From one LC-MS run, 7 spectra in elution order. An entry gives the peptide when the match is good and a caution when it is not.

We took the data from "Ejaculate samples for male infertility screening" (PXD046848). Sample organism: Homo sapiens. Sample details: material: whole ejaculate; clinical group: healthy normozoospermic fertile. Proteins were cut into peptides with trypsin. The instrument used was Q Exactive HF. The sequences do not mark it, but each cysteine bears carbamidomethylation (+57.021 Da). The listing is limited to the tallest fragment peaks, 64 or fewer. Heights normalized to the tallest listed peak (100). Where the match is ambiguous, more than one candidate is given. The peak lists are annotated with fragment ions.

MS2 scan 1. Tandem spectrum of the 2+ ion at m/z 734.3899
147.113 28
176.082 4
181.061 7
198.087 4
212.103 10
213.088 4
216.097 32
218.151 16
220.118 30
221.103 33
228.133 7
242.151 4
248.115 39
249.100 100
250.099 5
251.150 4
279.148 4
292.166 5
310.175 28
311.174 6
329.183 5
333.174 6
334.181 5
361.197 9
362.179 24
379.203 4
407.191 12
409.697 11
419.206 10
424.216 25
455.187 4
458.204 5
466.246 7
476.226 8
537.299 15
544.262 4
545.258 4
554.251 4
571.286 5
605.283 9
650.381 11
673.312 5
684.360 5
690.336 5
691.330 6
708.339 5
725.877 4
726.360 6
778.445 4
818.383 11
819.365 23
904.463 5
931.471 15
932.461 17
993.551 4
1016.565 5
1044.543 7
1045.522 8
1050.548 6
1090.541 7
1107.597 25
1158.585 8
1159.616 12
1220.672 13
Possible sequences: no peptide assigned

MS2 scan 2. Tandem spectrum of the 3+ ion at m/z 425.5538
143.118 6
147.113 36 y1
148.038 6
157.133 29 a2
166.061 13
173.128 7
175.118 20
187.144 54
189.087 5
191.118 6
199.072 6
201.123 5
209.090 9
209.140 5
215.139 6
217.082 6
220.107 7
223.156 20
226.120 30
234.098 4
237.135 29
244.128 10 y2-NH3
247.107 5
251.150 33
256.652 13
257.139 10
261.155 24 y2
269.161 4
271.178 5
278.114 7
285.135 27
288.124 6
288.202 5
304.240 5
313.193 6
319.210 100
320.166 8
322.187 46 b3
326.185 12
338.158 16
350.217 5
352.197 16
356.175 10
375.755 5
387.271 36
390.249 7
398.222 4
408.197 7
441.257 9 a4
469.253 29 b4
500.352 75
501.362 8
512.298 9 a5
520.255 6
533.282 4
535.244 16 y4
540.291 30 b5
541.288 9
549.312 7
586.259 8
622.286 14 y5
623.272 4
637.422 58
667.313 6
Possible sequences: {"ALHFAISE[Dehydrated]YNK": "55%", "ALHFAIS[Dehydrated]EYNK": "30%"}
The site of the modification is ambiguous.

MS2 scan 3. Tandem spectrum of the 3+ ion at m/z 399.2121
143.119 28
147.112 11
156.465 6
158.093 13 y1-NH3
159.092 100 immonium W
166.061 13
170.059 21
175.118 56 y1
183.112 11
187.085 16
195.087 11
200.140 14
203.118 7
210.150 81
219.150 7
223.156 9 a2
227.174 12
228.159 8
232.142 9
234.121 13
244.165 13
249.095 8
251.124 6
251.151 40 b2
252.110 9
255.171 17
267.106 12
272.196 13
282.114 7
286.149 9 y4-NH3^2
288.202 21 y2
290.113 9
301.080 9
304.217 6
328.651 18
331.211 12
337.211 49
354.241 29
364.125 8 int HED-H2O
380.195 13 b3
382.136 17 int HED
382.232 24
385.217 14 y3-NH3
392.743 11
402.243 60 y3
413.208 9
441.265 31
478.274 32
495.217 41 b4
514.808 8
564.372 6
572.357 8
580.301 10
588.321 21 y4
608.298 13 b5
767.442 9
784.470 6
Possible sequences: {"IHEDIWNIR": "99%"}

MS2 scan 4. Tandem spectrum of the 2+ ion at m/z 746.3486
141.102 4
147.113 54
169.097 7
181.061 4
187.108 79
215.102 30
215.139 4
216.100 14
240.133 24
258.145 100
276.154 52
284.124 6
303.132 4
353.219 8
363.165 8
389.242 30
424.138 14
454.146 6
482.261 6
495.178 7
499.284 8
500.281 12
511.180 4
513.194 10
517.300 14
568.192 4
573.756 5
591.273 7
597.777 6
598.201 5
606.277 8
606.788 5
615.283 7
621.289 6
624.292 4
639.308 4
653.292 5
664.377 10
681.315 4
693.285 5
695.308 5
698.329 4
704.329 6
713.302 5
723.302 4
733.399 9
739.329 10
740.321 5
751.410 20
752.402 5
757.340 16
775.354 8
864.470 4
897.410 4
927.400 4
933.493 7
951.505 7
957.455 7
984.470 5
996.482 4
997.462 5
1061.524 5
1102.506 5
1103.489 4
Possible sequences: no peptide assigned

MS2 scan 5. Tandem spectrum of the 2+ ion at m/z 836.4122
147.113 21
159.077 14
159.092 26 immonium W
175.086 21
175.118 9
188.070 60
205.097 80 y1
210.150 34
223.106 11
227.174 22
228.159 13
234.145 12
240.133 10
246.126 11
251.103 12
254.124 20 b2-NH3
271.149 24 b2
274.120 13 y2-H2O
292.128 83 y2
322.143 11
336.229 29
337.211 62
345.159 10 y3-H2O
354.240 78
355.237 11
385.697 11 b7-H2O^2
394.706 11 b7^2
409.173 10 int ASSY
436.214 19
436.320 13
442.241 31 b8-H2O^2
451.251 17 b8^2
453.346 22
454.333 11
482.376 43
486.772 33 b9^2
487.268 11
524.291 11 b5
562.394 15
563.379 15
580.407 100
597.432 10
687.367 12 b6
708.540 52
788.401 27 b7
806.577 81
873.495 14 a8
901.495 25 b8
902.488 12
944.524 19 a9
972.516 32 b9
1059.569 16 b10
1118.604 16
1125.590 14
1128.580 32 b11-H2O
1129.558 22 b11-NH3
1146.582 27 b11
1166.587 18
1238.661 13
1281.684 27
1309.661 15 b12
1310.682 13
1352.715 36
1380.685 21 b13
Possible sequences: {"NRPGVYTLASSYASW": "99%"}

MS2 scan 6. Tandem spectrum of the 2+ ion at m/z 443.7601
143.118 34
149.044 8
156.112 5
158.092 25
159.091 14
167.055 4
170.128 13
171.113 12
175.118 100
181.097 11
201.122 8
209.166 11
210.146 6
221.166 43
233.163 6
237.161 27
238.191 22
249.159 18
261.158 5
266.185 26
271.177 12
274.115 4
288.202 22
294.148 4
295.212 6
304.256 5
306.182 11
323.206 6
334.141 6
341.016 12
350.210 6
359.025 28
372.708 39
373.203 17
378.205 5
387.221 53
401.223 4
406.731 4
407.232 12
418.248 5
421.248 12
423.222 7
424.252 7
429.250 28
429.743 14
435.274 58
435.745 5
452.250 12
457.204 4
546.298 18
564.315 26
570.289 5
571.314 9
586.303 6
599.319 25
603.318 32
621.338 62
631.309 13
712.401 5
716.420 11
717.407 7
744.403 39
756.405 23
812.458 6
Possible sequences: unknown

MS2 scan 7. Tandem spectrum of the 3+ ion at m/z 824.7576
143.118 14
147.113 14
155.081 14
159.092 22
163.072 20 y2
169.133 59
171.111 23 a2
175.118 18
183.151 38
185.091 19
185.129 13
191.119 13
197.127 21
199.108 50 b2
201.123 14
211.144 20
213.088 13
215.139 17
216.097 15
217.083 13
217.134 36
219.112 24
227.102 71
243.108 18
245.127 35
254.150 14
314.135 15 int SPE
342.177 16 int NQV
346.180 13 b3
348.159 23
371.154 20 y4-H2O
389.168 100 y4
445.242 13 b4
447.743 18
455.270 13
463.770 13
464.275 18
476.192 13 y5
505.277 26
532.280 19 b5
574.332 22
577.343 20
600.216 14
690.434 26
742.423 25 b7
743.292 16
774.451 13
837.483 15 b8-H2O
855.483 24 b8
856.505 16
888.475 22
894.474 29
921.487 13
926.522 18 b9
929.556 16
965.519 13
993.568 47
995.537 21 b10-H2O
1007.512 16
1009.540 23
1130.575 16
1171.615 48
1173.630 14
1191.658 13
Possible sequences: {"TPFVSPLLASQSLSIGNQVGSPESG": "90%"}